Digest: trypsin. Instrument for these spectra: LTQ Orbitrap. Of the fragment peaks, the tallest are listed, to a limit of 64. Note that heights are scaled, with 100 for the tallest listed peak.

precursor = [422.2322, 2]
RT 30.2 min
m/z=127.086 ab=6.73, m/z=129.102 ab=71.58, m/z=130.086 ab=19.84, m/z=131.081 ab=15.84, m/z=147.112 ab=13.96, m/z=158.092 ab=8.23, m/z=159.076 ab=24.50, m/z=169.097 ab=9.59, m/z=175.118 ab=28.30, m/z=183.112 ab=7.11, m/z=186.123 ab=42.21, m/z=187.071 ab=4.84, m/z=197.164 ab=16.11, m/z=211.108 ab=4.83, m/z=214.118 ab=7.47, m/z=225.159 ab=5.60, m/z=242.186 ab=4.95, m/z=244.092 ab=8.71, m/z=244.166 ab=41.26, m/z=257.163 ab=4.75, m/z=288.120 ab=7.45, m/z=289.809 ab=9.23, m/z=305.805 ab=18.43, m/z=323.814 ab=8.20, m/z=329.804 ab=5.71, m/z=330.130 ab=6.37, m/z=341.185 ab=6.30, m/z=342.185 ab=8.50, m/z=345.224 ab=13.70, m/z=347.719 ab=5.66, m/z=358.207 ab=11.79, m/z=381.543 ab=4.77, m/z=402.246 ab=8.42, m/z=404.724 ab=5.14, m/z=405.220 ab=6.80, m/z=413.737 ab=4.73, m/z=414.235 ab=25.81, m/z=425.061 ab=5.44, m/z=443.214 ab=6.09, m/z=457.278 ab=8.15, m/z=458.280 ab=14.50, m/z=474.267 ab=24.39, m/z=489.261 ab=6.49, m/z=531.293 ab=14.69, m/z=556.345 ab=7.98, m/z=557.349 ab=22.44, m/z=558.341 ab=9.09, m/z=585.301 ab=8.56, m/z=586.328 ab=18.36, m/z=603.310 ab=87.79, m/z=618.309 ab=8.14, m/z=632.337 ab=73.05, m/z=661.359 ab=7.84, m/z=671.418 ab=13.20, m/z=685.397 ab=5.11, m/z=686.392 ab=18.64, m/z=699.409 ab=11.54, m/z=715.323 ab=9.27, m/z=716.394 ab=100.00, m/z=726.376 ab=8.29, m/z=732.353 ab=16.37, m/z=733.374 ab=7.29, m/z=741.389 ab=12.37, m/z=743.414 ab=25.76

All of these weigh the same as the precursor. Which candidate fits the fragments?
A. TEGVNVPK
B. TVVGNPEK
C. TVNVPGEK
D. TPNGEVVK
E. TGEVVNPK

Answer: E

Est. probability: 99%
Peaks accounted for: 147.11 -> y1 | 244.17 -> y2 | 358.21 -> y3 | 457.28 -> y4 | 556.35 -> y5 | 685.40 -> y6 | 159.08 -> b2 | 288.12 -> b3 | 129.10 -> y1-H2O | 130.09 -> y1-NH3 | 341.19 -> y3-NH3 | 131.08 -> a2